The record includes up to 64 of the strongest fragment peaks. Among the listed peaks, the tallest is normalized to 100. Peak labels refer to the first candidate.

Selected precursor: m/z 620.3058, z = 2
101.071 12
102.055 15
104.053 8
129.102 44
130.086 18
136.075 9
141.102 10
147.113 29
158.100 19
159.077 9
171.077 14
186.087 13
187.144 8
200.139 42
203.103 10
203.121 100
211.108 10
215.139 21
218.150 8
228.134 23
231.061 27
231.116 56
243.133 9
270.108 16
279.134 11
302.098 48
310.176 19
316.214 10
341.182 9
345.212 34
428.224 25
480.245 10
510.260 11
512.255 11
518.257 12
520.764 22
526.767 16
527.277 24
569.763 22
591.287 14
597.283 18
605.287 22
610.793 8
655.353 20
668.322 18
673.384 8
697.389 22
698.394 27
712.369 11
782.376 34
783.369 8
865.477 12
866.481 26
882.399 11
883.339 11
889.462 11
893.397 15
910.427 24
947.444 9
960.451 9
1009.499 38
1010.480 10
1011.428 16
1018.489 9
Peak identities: a2 (203.121) | b2 (231.116) | y1-H2O (129.102) | y9 (1009.499) | y7 (782.376) | y1 (147.113) | y8 (910.427) | y2 (310.176) | y6 (668.322) | y5 (597.283) | y1-NH3 (130.086) | imm E (102.055) | y8-NH3 (893.397) | imm Q (101.071) | y4 (510.260) | imm Y (136.075) | imm M (104.053) | b8-H2O (783.369)
Candidates:
* MVVQNASAEYK (prob. 0.99)
Modified residues: none; Formula: C53H86N14O18S; Calculated monoisotopic mass: 1238.5965 Da; Mass error: +0.4 ppm; Cleavages seen: 8 of 10; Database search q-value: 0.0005; Protein match: Protein piccolo (PCLO, Q9Y6V0); Species: Homo sapiens; Precursor neutral mass: 1238.597 Da; Order not shown by the fragments: M1-V2, A8-E9

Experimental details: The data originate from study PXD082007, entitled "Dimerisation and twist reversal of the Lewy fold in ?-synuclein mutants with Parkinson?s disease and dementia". The sample was prepared from Homo sapiens. The sample: material: brain; extract: sarkosyl-insoluble fraction; method: label-free LC-MS/MS, Q Exactive Plus. Digestion enzyme: trypsin. Fragmentation by HCD.